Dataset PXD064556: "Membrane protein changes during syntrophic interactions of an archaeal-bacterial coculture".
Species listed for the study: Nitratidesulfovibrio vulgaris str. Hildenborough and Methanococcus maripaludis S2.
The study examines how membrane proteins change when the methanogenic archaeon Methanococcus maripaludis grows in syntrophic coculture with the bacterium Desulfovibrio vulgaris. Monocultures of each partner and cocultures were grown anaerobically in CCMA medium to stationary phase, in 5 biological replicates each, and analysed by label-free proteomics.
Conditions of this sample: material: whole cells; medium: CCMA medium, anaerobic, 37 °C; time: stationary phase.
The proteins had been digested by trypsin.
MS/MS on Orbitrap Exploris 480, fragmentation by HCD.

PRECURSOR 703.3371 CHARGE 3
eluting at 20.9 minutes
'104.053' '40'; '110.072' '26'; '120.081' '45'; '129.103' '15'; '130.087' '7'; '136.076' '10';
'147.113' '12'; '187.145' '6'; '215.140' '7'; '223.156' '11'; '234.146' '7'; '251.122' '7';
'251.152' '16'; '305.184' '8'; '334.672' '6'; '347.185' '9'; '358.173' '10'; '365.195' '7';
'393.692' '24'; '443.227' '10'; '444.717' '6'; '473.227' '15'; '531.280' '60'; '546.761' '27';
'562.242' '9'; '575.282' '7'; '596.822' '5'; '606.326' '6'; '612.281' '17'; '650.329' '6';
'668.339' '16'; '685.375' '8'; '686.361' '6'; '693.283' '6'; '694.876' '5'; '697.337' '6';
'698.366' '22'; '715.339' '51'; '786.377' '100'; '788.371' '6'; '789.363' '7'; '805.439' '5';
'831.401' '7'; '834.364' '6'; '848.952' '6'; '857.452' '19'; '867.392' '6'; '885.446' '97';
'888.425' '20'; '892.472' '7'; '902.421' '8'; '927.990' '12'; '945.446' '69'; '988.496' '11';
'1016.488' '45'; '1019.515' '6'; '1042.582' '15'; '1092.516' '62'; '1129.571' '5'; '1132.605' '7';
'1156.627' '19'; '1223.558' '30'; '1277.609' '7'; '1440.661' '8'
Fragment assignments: y1 147.11, y2 234.15, y3 305.18, y5 531.28, y6 668.34, y6++ 334.67, y7 831.40, y8 888.43, y8++ 444.72, y9 945.45, y9++ 473.23, y10 1092.52, y10++ 546.76, y11 1223.56, y11++ 612.28, y13++ 697.34, b7 715.34, b7++ 358.17, b8 786.38, b8++ 393.69, b9 885.45, b9++ 443.23, b10 1016.49, b13 1277.61, b14 1440.66, b15++ 789.36, b17++ 902.42, y1-H2O 129.10, y1-NH3 130.09, y6-H2O 650.33, a9 857.45, a10 988.50, M immonium 104.05, H immonium 110.07, F immonium 120.08, Y immonium 136.08
Possible identities:
1. VRSEGADAVMFGGYHPEASK [near certain, 99%]
Molecular formula: C91H138N26O30S; Calculated monoisotopic mass: 2106.9793 Da; Share of listed intensity explained: 79%; Bond coverage: 12 of 19; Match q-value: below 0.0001; Source protein: High-affinity branched chain amino acid ABC transporter, periplasmic branched chain amino acid-binding protein (DVU_0547, Q72EN0); Measured neutral mass: 2106.989 Da; Stretches of unproven order: V1-D7, P16-E17
Another precursor seems to contribute: HLNPEEISVIQK (2+, m/z 703.89): b2 251.15, b3 365.20, b9 1019.52, y9 1042.58, b10 1132.61, y10 1156.63